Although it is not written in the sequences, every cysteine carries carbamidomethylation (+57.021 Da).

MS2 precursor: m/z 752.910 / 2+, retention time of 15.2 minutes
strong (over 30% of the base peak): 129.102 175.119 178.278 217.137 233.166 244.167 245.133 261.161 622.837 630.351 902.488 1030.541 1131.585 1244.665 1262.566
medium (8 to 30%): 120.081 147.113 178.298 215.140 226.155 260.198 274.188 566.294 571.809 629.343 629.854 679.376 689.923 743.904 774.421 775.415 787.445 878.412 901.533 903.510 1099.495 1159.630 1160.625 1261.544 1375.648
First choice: FLITGADQNRELK (confidence 99%)
Modified residues: none; Formula: C66H109N19O21; Intensity explained: 53%; Backbone bonds with an ion: 7 of 12; Source protein: Enhancer of mRNA-decapping protein 4 (Edc4, Q3UJB9); Protein positions: 369-381; Order not shown by the fragments: G5-D7, Q8-E11
Peak identities: 147.113 y1 +K, 260.198 y2 +L, 787.445 y6, 1030.541 y9 +GAD, 1131.585 y10 +T, 566.294 y10^2, 1244.665 y11 +I, 622.837 y11^2, 679.376 y12^2 +L, 261.161 b2 +FL, 129.102 y1-H2O, 233.166 a2, 743.904 precursor-H2O^2, 215.140 internal IT, 120.081 Imm-F

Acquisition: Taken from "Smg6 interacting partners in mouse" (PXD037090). In terms of species, the sample is from Mus musculus. Experimental condition: material: chromatoid body from testis; genotype: Smg6 germ-cell conditional knockout (Ngn3-Cre); extract: DDX4 immunoprecipitation (chromatoid body isolation). The peptides come from proteins digested with trypsin. How were the spectra acquired? On LTQ Orbitrap Elite, using HCD.